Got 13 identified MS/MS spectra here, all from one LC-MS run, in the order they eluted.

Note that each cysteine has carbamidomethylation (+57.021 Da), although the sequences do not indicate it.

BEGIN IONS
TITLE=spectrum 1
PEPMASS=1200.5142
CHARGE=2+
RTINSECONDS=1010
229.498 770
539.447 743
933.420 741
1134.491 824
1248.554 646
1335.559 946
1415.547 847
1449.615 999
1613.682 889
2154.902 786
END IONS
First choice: TSEENINYNSNNSNENSVQDK
Estimated confidence: fairly high, 90%
Assigned peaks:
933.420  y8
1134.491  y10
1248.554  y11
1335.559  y12
1449.615  y13

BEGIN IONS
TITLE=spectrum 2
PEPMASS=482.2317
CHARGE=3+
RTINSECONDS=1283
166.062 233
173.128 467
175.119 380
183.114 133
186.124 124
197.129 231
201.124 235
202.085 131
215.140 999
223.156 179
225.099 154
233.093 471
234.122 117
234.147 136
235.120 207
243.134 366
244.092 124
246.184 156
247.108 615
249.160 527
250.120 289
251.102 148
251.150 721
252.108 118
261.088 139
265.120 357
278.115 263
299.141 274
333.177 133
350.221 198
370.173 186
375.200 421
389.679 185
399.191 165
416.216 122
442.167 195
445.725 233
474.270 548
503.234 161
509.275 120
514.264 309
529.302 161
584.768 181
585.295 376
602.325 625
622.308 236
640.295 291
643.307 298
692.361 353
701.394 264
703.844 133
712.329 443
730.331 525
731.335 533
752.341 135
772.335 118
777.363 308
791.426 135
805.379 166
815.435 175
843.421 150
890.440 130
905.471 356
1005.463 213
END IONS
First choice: IYYDIHNEYSK
Estimated confidence: fairly high, 90%
Assigned peaks:
234.147  y2
640.295  y5
777.363  y6
890.440  y7
445.725  y7(2+)
1005.463  y8
503.234  y8(2+)
584.768  y9(2+)
805.379  b6
249.160  a2

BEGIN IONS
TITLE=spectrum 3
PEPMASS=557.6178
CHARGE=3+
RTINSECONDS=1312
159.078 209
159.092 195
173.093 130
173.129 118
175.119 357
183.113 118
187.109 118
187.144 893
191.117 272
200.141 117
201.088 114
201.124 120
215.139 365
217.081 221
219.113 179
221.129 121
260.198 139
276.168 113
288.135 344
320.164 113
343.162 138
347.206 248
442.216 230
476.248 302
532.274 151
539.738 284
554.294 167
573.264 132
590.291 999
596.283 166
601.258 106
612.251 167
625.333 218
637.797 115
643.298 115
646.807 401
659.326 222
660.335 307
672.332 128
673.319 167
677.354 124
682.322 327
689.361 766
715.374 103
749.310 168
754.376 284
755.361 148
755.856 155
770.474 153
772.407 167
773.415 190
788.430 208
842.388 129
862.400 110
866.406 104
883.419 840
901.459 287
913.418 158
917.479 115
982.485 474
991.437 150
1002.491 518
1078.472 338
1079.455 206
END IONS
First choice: KPEQAAEEVVNEATR
Estimated confidence: high, 99%
Assigned peaks:
175.119  y1
276.168  y2
347.206  y3
476.248  y4
590.291  y5
689.361  y6
788.430  y7
917.479  y8
554.294  b5
625.333  b6
754.376  b7
883.419  b8
442.216  b8(2+)
982.485  b9
573.264  y5-NH3
672.332  y6-NH3
532.274  b10-H2O(2+)
343.162  internal VNE

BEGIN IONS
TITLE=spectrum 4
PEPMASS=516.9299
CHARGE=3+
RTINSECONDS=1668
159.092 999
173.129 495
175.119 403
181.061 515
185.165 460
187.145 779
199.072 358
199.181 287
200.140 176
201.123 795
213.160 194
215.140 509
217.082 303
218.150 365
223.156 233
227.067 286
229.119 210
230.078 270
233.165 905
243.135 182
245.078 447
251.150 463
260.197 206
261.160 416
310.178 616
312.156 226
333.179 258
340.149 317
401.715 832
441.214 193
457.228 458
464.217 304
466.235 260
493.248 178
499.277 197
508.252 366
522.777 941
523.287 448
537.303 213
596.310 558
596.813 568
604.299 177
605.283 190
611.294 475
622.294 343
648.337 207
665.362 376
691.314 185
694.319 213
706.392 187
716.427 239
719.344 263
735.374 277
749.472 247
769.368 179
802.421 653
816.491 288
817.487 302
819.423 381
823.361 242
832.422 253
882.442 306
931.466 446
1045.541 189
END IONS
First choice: EDLFLEHQNIYK
Estimated confidence: high, 99%
Assigned peaks:
310.178  y2
537.303  y4
665.362  y5
802.421  y6
401.715  y6(2+)
931.466  y7
466.235  y7(2+)
522.777  y8(2+)
596.310  y9(2+)
245.078  b2
648.337  y5-NH3
457.228  y7-H2O(2+)
227.067  b2-H2O
340.149  b3-H2O
611.294  b10-H2O(2+)
217.082  a2
493.248  internal HQNI
508.252  internal LEHQ
596.813  y9(2+) iso1

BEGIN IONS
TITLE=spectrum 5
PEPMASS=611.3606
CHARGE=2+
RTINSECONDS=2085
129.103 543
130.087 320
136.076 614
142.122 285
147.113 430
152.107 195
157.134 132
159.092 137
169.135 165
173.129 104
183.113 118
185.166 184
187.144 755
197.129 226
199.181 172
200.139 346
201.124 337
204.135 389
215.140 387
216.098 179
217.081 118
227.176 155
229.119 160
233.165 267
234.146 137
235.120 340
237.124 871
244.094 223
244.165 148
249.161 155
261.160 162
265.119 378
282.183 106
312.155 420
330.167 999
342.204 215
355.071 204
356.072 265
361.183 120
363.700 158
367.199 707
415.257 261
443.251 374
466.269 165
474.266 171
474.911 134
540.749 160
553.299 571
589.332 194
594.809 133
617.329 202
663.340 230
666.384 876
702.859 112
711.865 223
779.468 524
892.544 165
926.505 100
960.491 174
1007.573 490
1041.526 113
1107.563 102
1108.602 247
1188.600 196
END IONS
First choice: LTDLIISVYGK
Estimated confidence: high, 99%
Assigned peaks:
147.113  y1
204.135  y2
367.199  y3
466.269  y4
553.299  y5
666.384  y6
779.468  y7
892.544  y8
1007.573  y9
215.140  b2
330.167  b3
443.251  b4
129.103  y1-H2O
130.087  y1-NH3
197.129  b2-H2O
312.155  b3-H2O
187.144  a2
415.257  a4
173.129  internal IS-CO
183.113  internal IS-H2O
199.181  internal LI-CO
201.124  internal IS
217.081  internal TD
227.176  internal LI
229.119  internal DL
342.204  internal DLI
136.076  Y immonium

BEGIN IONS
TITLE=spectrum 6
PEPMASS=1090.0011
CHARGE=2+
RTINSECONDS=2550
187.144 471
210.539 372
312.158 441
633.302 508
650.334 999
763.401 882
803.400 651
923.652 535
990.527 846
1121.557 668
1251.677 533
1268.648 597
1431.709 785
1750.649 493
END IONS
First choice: LTDECEYFMNLINQNFK
Estimated confidence: fairly high, 90%
Assigned peaks:
650.334  y5
763.401  y6
990.527  y8
1121.557  y9
1268.648  y10
1431.709  y11
633.302  y5-NH3
312.158  b3-H2O
187.144  a2

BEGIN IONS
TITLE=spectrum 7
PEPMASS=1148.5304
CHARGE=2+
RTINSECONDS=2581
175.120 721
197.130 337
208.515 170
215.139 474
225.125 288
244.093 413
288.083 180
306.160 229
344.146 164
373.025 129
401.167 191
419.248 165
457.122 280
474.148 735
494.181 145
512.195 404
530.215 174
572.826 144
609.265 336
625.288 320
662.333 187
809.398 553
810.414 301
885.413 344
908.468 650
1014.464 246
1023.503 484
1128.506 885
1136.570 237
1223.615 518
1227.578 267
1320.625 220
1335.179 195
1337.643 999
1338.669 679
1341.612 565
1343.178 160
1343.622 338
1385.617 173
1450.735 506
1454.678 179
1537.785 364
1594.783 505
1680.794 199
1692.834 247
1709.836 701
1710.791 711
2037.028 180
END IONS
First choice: NEDDIDGSINSLDVFNEIMR
Estimated confidence: high, 99%
Assigned peaks:
175.120  y1
306.160  y2
419.248  y3
662.333  y5
809.398  y6
908.468  y7
1023.503  y8
1136.570  y9
1223.615  y10
1337.643  y11
1450.735  y12
1537.785  y13
1594.783  y14
1709.836  y15
244.093  b2
474.148  b4
1320.625  y11-NH3
457.122  b4-NH3
344.146  internal DDI
401.167  internal DIDG

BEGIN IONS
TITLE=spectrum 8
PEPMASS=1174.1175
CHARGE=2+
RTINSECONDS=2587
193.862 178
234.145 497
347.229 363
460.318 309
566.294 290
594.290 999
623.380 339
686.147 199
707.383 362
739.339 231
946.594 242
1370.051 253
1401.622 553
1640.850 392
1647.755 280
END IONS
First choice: DIVEHINTDNSYPLLYLLSK
Estimated confidence: fairly high, 90%
Assigned peaks:
234.145  y2
347.229  y3
460.318  y4
623.380  y5
946.594  y8
1640.850  y14
594.290  b5
707.383  b6
1401.622  b12
566.294  a5

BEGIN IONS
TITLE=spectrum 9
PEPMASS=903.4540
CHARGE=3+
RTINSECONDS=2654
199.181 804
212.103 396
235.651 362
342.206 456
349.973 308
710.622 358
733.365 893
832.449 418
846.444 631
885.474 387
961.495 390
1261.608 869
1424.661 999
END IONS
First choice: LIDIYNPENIVYGGWDINNMNLK
Estimated confidence: fairly high, 90%
Assigned peaks:
733.365  y6
846.444  y7
961.495  y8
1261.608  y11
1424.661  y12
342.206  b3
199.181  a2
212.103  internal NP

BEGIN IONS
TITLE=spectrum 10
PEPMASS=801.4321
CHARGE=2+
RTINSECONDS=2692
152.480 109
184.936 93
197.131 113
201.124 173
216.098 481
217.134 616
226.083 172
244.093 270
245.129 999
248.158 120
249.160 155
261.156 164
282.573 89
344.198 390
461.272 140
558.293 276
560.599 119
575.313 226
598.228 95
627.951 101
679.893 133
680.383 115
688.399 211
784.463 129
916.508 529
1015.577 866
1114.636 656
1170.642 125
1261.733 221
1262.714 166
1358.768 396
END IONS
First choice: NEPFVVDILNSLNK
Estimated confidence: high, 99%
Assigned peaks:
261.156  y2
461.272  y4
575.313  y5
688.399  y6
916.508  y8
1015.577  y9
1114.636  y10
1261.733  y11
1358.768  y12
679.893  y12(2+)
244.093  b2
558.293  y5-NH3
784.463  y7-NH3
226.083  b2-H2O
216.098  a2
201.124  internal SL
217.134  internal PF-CO
245.129  internal PF
344.198  internal PFV

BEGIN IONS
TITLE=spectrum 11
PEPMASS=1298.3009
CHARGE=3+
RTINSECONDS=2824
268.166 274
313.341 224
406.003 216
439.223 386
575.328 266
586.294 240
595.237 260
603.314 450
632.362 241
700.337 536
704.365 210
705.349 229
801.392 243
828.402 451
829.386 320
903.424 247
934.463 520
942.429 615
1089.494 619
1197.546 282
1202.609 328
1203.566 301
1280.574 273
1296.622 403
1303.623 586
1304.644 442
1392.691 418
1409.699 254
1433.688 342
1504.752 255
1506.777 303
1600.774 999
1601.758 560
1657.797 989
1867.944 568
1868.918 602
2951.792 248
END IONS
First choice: FLENVTNTYDVIIVDSSDPIGPAETLFNQNFYEK
Estimated confidence: fairly high, 90%
Assigned peaks:
439.223  y3
586.294  y4
700.337  y5
828.402  y6
942.429  y7
1089.494  y8
1202.609  y9
1303.623  y10
1600.774  y13
1657.797  y14
829.386  y14(2+)
1867.944  y16
934.463  y16(2+)
603.314  b5
704.365  b6
1197.546  b10
1296.622  b11
1409.699  b12
801.392  b7-NH3
1392.691  b12-NH3
1504.752  b13-H2O
268.166  internal PIG

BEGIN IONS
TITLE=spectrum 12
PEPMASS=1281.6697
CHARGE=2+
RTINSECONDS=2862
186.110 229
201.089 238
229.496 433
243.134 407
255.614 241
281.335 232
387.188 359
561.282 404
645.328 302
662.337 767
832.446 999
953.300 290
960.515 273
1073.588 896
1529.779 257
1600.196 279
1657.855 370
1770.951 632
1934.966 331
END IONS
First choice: LESVAEYIENDLILQGITGIEDK
Estimated confidence: fairly high, 90%
Assigned peaks:
561.282  y5
662.337  y6
832.446  y8
960.515  y9
1073.588  y10
1657.855  y15
1770.951  y16
243.134  b2
201.089  internal AE
387.188  internal ESVA

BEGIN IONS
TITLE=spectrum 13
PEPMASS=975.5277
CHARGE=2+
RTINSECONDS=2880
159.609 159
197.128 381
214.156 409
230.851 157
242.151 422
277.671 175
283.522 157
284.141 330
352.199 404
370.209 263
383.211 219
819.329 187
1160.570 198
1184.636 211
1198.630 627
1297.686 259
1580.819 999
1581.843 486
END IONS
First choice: QIQPWVFDYISDVIVK
Estimated confidence: fairly high, 90%
Assigned peaks:
1198.630  y10
1297.686  y11
1580.819  y13
242.151  b2
370.209  b3
352.199  b3-H2O
214.156  a2

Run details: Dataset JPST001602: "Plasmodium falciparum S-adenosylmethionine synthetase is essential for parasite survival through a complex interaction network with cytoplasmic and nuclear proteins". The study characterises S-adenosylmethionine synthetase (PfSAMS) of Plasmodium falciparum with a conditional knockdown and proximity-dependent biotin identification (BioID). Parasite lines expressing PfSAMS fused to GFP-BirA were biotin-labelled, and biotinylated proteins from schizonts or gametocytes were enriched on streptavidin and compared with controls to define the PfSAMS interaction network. Sample conditions: organism: Plasmodium falciparum; strain: NF54; extract: streptavidin pull-down of biotinylated proteins; method: nanoLC-MS/MS Orbitrap Exploris 480 DDA positive mode. Proteins were cut into peptides with trypsin. Peptide fragmentation: HCD.